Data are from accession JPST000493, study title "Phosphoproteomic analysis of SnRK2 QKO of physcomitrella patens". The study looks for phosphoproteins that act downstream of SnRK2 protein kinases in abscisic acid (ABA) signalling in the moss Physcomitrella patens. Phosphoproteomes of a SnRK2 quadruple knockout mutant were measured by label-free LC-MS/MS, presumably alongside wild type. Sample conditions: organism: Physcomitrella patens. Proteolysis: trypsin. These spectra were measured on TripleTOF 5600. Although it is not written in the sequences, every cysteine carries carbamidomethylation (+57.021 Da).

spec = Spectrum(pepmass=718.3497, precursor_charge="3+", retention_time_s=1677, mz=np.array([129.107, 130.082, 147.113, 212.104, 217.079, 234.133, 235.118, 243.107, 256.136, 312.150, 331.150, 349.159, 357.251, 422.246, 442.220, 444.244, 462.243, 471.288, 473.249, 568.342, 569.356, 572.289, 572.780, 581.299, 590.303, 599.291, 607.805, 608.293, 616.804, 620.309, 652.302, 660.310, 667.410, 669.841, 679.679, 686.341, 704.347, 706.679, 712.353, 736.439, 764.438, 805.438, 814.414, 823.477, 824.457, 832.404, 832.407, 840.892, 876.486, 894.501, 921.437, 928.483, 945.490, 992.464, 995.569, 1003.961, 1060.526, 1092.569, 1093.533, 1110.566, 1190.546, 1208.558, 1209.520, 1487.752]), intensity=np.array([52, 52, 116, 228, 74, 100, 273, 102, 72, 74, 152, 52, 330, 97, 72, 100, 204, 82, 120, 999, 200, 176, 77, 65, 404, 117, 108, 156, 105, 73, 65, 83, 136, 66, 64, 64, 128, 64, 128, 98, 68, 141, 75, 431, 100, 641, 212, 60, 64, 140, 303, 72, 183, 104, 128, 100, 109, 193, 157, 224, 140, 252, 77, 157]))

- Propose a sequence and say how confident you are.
  HPNLQNQIDTASS[+79.9663]VPNPIK (0.85); else HPNLQNQIDTAS[+79.9663]SVPNPIK (0.10)

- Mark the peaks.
  m/z 147.113: y1
m/z 212.104: internal-PN
m/z 235.118: b2
m/z 243.107: internal-QN
m/z 331.150: b3-H2O
m/z 349.159: b3
m/z 357.251: y3
m/z 444.244: b4-H2O
m/z 462.243: b4
m/z 471.288: y4
m/z 473.249: b8++
m/z 568.342: y5
m/z 572.289: b5-H2O
m/z 572.780: b10-NH3++
m/z 590.303: b5
m/z 607.805: b11-H2O++
m/z 608.293: b11-NH3++
m/z 616.804: b11++
m/z 660.310: b12++
m/z 667.410: y6
m/z 686.341: b6-H2O
m/z 704.347: b6
m/z 712.353: precursor-H2O+++
m/z 736.439: y7-H3PO4
m/z 823.477: y8-H3PO4
m/z 832.407: b7
m/z 894.501: y9-H3PO4
m/z 921.437: y8
m/z 945.490: b8
m/z 992.464: y9
m/z 995.569: y10-H3PO4
m/z 1003.961: b18++
m/z 1060.526: b9
m/z 1093.533: y10
m/z 1110.566: y11-H3PO4
m/z 1190.546: y11-H2O
m/z 1208.558: y11
m/z 1487.752: b14-H3PO4

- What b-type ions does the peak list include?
  b2, b3, b4, b5, b6, b7, b8, b9, b11, b12 and b18.

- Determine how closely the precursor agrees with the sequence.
  We calculate m/z 718.3511, so the error is -1.9 ppm.